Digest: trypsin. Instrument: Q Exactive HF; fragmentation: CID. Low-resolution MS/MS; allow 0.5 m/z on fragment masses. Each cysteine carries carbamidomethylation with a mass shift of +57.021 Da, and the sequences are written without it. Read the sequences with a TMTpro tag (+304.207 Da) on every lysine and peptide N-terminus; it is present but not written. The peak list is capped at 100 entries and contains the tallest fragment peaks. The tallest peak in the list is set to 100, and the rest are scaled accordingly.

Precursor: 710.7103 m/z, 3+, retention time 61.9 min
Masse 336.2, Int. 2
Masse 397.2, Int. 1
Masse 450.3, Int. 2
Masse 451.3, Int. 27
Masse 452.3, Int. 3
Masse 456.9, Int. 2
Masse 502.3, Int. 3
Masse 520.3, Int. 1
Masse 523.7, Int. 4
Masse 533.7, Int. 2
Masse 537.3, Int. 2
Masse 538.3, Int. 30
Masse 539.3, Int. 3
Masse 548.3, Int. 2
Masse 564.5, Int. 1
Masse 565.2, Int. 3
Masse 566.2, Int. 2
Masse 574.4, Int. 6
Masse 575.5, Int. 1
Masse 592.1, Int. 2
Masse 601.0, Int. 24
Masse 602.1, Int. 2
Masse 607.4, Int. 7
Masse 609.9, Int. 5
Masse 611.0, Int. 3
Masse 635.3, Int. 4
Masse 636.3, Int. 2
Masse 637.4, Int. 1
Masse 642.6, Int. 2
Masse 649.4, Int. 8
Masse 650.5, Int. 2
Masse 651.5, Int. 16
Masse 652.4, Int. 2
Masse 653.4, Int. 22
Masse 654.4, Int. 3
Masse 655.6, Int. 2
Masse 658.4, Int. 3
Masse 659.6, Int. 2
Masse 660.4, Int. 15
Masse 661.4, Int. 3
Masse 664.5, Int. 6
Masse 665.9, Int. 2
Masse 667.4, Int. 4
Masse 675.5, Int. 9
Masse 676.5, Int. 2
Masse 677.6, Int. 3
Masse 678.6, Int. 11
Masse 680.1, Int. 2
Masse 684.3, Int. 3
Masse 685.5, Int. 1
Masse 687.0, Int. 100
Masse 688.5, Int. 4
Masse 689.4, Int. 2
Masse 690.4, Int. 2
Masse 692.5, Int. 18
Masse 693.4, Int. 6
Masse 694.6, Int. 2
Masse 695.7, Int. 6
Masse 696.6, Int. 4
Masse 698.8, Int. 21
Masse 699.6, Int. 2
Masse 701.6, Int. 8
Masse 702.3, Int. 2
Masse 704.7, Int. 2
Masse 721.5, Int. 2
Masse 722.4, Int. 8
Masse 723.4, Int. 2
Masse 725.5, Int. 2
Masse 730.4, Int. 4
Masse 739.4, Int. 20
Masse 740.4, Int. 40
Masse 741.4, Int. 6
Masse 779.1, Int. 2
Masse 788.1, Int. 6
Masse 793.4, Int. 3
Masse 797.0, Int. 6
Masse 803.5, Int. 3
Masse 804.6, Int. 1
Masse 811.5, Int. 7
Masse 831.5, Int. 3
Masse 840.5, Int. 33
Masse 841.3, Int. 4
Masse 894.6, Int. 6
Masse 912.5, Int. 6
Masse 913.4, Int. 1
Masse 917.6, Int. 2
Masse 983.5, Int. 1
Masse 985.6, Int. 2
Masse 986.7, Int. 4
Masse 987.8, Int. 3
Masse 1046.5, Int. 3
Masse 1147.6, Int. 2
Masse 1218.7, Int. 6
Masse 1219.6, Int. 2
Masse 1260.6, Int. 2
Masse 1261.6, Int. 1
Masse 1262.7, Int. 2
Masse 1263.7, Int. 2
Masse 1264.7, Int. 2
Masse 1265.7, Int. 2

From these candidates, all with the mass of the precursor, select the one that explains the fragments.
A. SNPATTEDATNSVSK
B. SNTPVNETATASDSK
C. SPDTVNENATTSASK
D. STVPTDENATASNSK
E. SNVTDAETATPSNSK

Candidate B.

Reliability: 0.99
Ion assignments: y(1) 451.3 | y(1) 13C 452.3 | y(2) 538.3 | y(2) 13C 539.3 | b(9)-H2O 2+ 601.0 | b(10)-H2O 2+ 651.5 | y(3) 653.4 | y(3) 13C 654.4 | b(10) 2+ 660.4 | y(10) 2+ 664.5 | b(11)-H2O 2+ 687.0 | y(4)-H2O 722.4 | y(4)-H2O 13C 723.4 | b(12) 2+ 739.4 | y(4) 740.4 | y(4) 13C 741.4 | y(5)-H2O 793.4 | b(5) 803.5 | b(5) 13C 804.6 | y(5) 811.5 | b(14) 2+ 840.5 | y(6) 912.5 | y(6) 13C 913.4 | y(7) 983.5 | b(7) 1046.5 | b(8) 1147.6 | b(9) 1218.7 | b(9) 13C 1219.6